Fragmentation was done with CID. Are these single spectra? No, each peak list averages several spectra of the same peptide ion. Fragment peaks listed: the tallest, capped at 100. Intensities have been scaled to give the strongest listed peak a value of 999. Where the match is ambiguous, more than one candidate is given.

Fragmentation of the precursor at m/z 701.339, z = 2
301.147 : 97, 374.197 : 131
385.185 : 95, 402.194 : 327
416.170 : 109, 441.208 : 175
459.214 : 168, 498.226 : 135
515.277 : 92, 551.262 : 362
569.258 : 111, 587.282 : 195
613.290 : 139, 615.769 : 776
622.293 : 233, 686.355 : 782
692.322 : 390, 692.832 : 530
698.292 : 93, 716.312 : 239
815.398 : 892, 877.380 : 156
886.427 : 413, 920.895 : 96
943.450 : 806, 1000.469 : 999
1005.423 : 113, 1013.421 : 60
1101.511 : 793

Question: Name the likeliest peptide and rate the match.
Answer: ASAATGGAEGNSGPVR
Estimated confidence: 99%
Other possibilities: none

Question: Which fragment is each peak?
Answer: [(301.147, "b4+"), (374.197, "a5+"), (402.194, "b5+"), (441.208, "b6-H2O+"), (459.214, "b6+"), (498.226, "b7-H2O+"), (551.262, "y12++"), (569.258, "b8-H2O+"), (613.290, "y14-H2O++"), (622.293, "y14++"), (686.355, "y7+"), (692.322, "precursor-H2O++"), (692.832, "precursor-H2O++ 13C"), (698.292, "b9-H2O+"), (716.312, "b9+"), (815.398, "y8+"), (886.427, "y9+"), (943.450, "y10+"), (1000.469, "y11+"), (1013.421, "b13-H2O+"), (1101.511, "y12+")]

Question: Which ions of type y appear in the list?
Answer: y7, y8, y9, y10, y11, y12 and y14.